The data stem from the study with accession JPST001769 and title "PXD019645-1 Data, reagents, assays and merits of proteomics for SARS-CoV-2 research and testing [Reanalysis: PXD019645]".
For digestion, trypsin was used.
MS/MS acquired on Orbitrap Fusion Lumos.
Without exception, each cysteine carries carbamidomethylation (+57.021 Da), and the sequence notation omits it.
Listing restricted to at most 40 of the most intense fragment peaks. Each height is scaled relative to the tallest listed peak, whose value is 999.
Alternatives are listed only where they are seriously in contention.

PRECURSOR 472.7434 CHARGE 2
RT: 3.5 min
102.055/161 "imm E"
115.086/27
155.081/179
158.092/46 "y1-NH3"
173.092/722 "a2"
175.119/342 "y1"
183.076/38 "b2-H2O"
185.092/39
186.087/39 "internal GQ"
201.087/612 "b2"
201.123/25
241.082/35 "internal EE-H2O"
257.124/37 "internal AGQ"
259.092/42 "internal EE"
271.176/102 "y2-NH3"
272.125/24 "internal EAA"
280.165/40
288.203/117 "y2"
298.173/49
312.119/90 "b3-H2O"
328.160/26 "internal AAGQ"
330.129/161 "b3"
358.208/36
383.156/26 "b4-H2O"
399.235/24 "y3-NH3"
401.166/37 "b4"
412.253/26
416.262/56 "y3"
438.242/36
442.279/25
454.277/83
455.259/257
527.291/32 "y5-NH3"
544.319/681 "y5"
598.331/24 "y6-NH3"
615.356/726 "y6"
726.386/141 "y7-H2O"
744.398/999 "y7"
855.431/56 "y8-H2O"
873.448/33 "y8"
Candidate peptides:
- AEEAAGQLR, very strong, 99%
Elemental formula: C38H65N13O15 | Precursor mass error: -0.1 ppm | Matched intensity: 87% | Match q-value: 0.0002 | Neutral mass: 943.472 Da | Order taken from the database: A5-G6